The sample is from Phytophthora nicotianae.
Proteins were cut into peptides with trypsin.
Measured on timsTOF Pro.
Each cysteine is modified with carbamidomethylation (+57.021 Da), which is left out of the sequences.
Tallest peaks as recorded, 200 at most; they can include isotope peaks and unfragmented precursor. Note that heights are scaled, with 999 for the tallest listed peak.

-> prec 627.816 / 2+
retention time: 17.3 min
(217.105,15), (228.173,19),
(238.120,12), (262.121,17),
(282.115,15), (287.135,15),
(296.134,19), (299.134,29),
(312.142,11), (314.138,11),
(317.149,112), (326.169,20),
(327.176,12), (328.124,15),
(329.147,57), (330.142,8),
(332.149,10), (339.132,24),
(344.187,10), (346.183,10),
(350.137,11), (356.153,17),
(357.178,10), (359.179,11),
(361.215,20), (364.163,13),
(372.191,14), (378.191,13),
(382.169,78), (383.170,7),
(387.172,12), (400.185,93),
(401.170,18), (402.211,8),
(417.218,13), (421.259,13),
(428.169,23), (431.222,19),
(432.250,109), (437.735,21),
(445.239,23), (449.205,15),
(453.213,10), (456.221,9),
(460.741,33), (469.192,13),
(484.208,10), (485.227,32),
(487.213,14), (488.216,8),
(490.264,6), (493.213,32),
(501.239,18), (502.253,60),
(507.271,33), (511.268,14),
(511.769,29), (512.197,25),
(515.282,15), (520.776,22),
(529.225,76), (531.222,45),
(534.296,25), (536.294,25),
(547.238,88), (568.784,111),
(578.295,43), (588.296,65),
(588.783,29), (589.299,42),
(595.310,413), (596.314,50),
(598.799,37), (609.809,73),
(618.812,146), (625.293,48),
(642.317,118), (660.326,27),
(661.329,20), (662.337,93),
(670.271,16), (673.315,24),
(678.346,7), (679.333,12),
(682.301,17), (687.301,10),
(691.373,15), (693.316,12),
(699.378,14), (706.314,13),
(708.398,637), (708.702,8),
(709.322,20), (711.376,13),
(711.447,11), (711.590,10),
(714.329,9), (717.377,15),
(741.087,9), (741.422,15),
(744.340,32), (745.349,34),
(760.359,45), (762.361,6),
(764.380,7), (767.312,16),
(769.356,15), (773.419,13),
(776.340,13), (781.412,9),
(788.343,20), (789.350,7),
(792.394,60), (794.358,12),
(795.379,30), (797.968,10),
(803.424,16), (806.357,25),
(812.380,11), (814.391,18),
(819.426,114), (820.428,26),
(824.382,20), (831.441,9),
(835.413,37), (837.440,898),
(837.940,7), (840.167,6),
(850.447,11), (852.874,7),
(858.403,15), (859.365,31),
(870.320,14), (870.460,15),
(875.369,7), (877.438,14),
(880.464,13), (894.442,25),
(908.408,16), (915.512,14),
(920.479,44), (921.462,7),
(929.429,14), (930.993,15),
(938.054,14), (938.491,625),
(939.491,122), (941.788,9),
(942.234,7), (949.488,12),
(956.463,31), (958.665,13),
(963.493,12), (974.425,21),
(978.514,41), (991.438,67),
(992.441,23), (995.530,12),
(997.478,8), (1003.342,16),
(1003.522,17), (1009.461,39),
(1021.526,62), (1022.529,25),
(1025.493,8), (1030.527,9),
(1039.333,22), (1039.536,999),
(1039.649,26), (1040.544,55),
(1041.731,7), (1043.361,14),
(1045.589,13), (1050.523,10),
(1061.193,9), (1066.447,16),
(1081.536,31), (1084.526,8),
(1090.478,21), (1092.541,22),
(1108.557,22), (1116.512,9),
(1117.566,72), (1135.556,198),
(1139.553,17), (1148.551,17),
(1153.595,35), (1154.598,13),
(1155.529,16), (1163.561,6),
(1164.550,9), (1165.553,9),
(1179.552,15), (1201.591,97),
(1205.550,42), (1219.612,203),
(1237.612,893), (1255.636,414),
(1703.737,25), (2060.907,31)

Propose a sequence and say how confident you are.
* TNTTELYADVK (99%)

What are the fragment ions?
1039.54 y9; 837.44 y7; 708.40 y6; 938.49 y8; 595.31 y5; 1135.56 y10-H2O; 618.81 p-H2O^2; 939.49 y8 M+1; 642.32 b6-H2O; 819.43 y7-H2O; 317.15 b3; 568.78 y10-NH3^2; 432.25 y4; 400.19 b4-H2O; 547.24 b5; 529.23 b5-H2O; 991.44 b9-H2O; 1021.53 y9-H2O; 1040.54 y9 M+1; 596.31 y5 M+1; 920.48 y8-H2O; 578.30 y5-NH3; 1009.46 b9; 1153.60 y10; 460.74 y8-H2O^2; 299.13 b3-H2O; 511.77 y9-NH3^2; 660.33 b6; 820.43 y7-H2O M+1; 894.44 b8; 806.36 b7-NH3; 1022.53 y9-H2O M+1; 992.44 b9-H2O M+1; 661.33 b6 M+1; 361.22 y3; 228.17 y2-H2O; 401.17 b4-NH3; 691.37 y6-NH3; 449.21 internal YADV; 511.27 y9-H2O^2; 1154.60 y10 M+1; 314.14 internal TTE-H2O; 350.14 internal YAD; 332.15 internal TTE; 346.18 y6-NH3^2; 344.19 y3-NH3; 921.46 y8-NH3

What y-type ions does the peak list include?
y3, y4, y5, y6, y7, y8, y9 and y10.